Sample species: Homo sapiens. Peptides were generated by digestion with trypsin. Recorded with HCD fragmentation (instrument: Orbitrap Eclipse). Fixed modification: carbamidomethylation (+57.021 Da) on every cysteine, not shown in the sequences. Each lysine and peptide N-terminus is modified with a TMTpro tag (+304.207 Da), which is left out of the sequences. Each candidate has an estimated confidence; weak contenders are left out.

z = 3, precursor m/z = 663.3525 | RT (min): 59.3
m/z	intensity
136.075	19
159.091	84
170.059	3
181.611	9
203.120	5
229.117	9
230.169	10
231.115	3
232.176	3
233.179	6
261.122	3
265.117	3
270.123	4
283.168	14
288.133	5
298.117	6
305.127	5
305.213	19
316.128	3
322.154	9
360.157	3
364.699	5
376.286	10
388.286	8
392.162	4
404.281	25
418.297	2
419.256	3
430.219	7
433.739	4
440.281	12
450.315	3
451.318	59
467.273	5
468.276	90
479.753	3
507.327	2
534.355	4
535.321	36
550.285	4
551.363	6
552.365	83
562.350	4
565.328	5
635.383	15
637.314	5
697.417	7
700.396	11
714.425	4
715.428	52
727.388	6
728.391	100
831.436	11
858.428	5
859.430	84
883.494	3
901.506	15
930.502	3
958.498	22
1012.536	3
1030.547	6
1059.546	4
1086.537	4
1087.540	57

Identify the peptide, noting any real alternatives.
YPYMVEWYTK (near certain, 99%)

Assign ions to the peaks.
imm. Y	136.075
imm. W	159.091
internal MV-CO	203.120
internal VE	229.117
internal MV	231.115
internal PY	261.122
internal YT	265.117
internal EW-CO	288.133
internal EW-H2O	298.117
whole tag	305.213
internal EW	316.128
internal MVE	360.157
internal PYM	392.162
a1	440.281
y1	451.318
b1	468.276
y2-H2O	534.355
y2	552.365
b2	565.328
y3-H2O	697.417
a3	700.396
y3	715.428
b3	728.391
a4	831.436
b4	859.430
y4-H2O	883.494
y4	901.506
a5	930.502
b5	958.498
y5-H2O	1012.536
y5	1030.547
a6	1059.546
b6	1087.540

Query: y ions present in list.
y1, y2, y3, y4 and y5.